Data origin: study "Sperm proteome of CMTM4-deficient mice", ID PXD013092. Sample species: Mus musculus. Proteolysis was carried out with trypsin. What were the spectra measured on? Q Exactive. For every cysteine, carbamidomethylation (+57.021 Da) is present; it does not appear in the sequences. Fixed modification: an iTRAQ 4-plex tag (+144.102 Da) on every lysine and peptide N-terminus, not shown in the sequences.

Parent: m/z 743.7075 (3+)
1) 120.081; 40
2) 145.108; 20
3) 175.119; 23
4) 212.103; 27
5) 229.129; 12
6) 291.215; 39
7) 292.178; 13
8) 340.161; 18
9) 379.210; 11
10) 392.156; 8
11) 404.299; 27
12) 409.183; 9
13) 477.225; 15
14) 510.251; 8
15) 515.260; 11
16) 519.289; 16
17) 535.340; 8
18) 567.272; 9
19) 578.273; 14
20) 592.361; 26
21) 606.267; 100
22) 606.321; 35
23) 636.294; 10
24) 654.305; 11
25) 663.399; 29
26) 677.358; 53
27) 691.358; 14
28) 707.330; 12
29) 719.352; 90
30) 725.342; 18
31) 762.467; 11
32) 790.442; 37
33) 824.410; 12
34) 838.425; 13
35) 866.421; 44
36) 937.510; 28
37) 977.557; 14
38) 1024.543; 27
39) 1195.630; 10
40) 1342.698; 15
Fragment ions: 175.119 is y1; 519.289 is y5; 606.321 is y6; 677.358 is y7; 790.442 is y8; 937.510 is y9; 1024.543 is y10; 477.225 is b3; 606.267 is b4; 719.352 is b5; 866.421 is b6; 578.273 is a4; 691.358 is a5; 838.425 is a6; 212.103 is int PN; 340.161 is int PNQ; 120.081 is F immonium; 145.108 is cleaved tag
Best match: ATCELFPNQSFLASGSSIR
Confidence in the match: firm, 99%
Modified residues: only the fixed ones
Calculated monoisotopic mass: 2228.1018 Da
Precursor error: -0.5 ppm
Intensity explained: 66%
Cleavages seen: 11 of 18
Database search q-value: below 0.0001
Protein: Septin-10 (Septin10, Q8C650)
Location: 398-416
Order not fixed by the main ion series: A1-C3, P7-Q9, G15-I18